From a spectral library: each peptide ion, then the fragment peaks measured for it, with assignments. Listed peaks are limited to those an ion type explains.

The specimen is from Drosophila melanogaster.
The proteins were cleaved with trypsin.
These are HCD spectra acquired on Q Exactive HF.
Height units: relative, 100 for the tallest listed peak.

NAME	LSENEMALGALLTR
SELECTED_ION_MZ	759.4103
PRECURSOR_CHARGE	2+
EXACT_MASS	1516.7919
m/z|relative abundance|annotation
101.071|15|GA-CO internal
102.055|31|immonium E
104.053|9|immonium M
129.066|5|GA internal
158.093|5|y1-NH3
171.113|6|LG internal
173.129|29|a2
175.119|41|y1
183.113|23|b2-H2O
189.088|6|SE-CO internal
199.071|13|SE-H2O internal
201.124|26|b2
215.139|8|LT internal
216.098|11|EN-CO internal
217.082|13|SE internal
226.083|17|EN-H2O internal
242.150|14|ALG internal
244.093|32|EN internal
259.140|6|y2-NH3
276.166|14|y2
312.156|17|b3-H2O
331.123|12|SEN internal
355.124|13|ENE-H2O internal
372.225|7|y3-NH3
373.135|7|ENE internal
375.132|10|NEM internal
389.252|17|y3
460.168|12|SENE internal
502.336|16|y4
556.228|9|b5-NH3
573.374|13|y5
630.394|98|y6
743.478|73|y7
814.515|100|y8
945.557|73|y9
1074.600|24|y10
1188.639|26|y11
1317.685|8|y12
1404.706|7|y13
END
Confidence in the match: 0.90

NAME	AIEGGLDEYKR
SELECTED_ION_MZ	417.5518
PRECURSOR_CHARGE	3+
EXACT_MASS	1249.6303
m/z|relative abundance|annotation
102.055|15|immonium E
112.087|9|immonium R-NH3
136.076|14|immonium Y
157.134|100|a2
158.092|8|y1-NH3
175.119|60|y1
185.128|18|b2
244.093|8|EGG internal
289.158|10|y4-H2O^2
303.214|11|y2
355.677|10|y5^2
412.218|7|y6^2
440.730|9|y7^2
466.278|30|y3
469.243|14|y8^2
524.756|17|y9-H2O^2
577.308|6|y4-H2O
595.320|27|y4
692.337|6|y5-H2O
710.347|62|y5
880.454|7|y7
937.465|8|y8
END
Confidence in the match: 0.99

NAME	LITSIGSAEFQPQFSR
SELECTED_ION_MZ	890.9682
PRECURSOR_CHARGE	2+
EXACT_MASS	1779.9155
m/z|relative abundance|annotation
101.071|21|immonium Q
120.081|89|immonium F
175.119|33|y1
198.088|12|GSA-H2O internal
199.181|56|a2
216.098|11|GSA internal
227.175|44|b2
397.247|29|b4-H2O
617.301|11|y5-NH3
634.331|62|y5
762.391|16|y6
909.459|28|y7
1038.496|28|y8
1109.537|22|y9
1196.577|26|y10
1253.592|100|y11
1366.679|12|y12
1453.714|13|y13
1554.760|16|y14
END
Confidence in the match: 0.99